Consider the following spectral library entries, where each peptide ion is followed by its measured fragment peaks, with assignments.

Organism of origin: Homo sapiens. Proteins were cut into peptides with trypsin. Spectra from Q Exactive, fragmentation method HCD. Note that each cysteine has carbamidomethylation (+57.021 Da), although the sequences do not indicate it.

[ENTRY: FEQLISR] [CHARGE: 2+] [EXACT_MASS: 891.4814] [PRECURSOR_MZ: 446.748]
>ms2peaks
m/z 70.066, intensity 0.03
m/z 72.081, intensity 0.03
m/z 73.048, intensity 0.02
m/z 84.045, intensity 0.11, annotation immonium E-H2O
m/z 84.081, intensity 0.02
m/z 86.097, intensity 0.17, annotation immonium L/I
m/z 101.071, intensity 0.16, annotation immonium Q
m/z 102.055, intensity 0.08, annotation immonium E
m/z 103.054, intensity 0.01
m/z 112.087, intensity 0.02, annotation immonium R-NH3
m/z 120.081, intensity 1.00, annotation immonium F
m/z 129.066, intensity 0.03
m/z 129.102, intensity 0.02
m/z 149.023, intensity 0.03
m/z 158.092, intensity 0.03, annotation y1-NH3+
m/z 175.119, intensity 0.11, annotation y1+
m/z 186.092, intensity 0.06
m/z 188.122, intensity 0.01
m/z 196.145, intensity 0.02
m/z 197.128, intensity 0.02
m/z 199.181, intensity 0.01
m/z 204.103, intensity 0.02
m/z 214.155, intensity 0.03, annotation int(QL-CO)
m/z 240.098, intensity 0.02
m/z 242.150, intensity 0.03, annotation int(QL)
m/z 245.124, intensity 0.05, annotation y2-NH3+
m/z 249.123, intensity 0.28, annotation a2+
m/z 262.151, intensity 0.14, annotation y2+
m/z 277.118, intensity 0.08, annotation b2+
m/z 299.687, intensity 0.08, annotation y5-H2O++
m/z 353.182, intensity 0.02
m/z 358.207, intensity 0.02, annotation y3-NH3+
m/z 360.031, intensity 0.03
m/z 361.026, intensity 0.02
m/z 375.235, intensity 0.11, annotation y3+
m/z 405.178, intensity 0.02, annotation b3+
m/z 488.319, intensity 0.14, annotation y4+
m/z 598.366, intensity 0.03, annotation y5-H2O+
m/z 599.352, intensity 0.06, annotation y5-NH3+
m/z 616.378, intensity 0.18, annotation y5+
m/z 727.411, intensity 0.02, annotation y6-H2O+
m/z 745.420, intensity 0.04, annotation y6+
Conf.: 99%

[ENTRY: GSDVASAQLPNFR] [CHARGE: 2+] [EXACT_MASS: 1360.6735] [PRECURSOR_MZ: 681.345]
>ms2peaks
m/z 101.072, intensity 0.16, annotation immonium Q
m/z 102.056, intensity 0.03
m/z 110.072, intensity 0.16
m/z 115.087, intensity 0.03
m/z 120.081, intensity 0.15, annotation immonium F
m/z 127.050, intensity 0.26, annotation b2-H2O+
m/z 129.066, intensity 0.10
m/z 130.065, intensity 0.03
m/z 131.081, intensity 0.03, annotation int(AS-CO)
m/z 136.076, intensity 0.14
m/z 141.066, intensity 0.03, annotation int(AS-H2O)
m/z 143.117, intensity 0.03, annotation int(VA-CO)
m/z 145.061, intensity 0.06, annotation b2+
m/z 147.113, intensity 0.03
m/z 153.066, intensity 0.03
m/z 158.092, intensity 0.03, annotation y1-NH3+
m/z 159.076, intensity 0.10, annotation int(AS)
m/z 159.091, intensity 0.05
m/z 171.113, intensity 0.05, annotation int(VA)
m/z 175.119, intensity 0.27, annotation y1+
m/z 181.061, intensity 0.03
m/z 183.113, intensity 0.05
m/z 184.107, intensity 0.04, annotation int(PN-CO)
m/z 185.056, intensity 0.11
m/z 187.108, intensity 0.41, annotation int(DV-CO)
m/z 197.127, intensity 0.03
m/z 200.103, intensity 0.03, annotation int(AQ)
m/z 212.102, intensity 0.22, annotation int(PN)
m/z 215.103, intensity 0.06, annotation int(DV)
m/z 225.044, intensity 0.03
m/z 242.077, intensity 0.76, annotation b3-H2O+
m/z 260.088, intensity 0.56, annotation b3+
m/z 268.092, intensity 0.03
m/z 268.414, intensity 0.03
m/z 270.145, intensity 0.04
m/z 286.103, intensity 0.11
m/z 287.134, intensity 0.14, annotation int(SAQ)
m/z 302.135, intensity 0.04, annotation int(SDV)
m/z 305.159, intensity 0.04, annotation y2-NH3+
m/z 313.114, intensity 0.14
m/z 313.151, intensity 0.12
m/z 314.134, intensity 0.03
m/z 322.188, intensity 0.09, annotation y2+
m/z 331.123, intensity 0.18
m/z 331.161, intensity 0.33
m/z 359.162, intensity 0.06
m/z 384.187, intensity 0.04
m/z 385.173, intensity 0.11
m/z 402.199, intensity 0.05
m/z 418.155, intensity 0.04
m/z 451.933, intensity 0.04
m/z 499.222, intensity 0.05
m/z 516.256, intensity 0.30, annotation y4-NH3+
m/z 533.283, intensity 1.00, annotation y4+
m/z 629.352, intensity 0.05
m/z 646.367, intensity 0.33, annotation y5+
m/z 757.396, intensity 0.05, annotation y6-NH3+
m/z 774.425, intensity 0.42, annotation y6+
m/z 845.463, intensity 0.43, annotation y7+
m/z 846.455, intensity 0.17
m/z 915.460, intensity 0.05, annotation y8-NH3+
m/z 932.493, intensity 0.90, annotation y8+
m/z 1003.528, intensity 0.81, annotation y9+
m/z 1102.600, intensity 0.05, annotation y10+
Conf.: 99%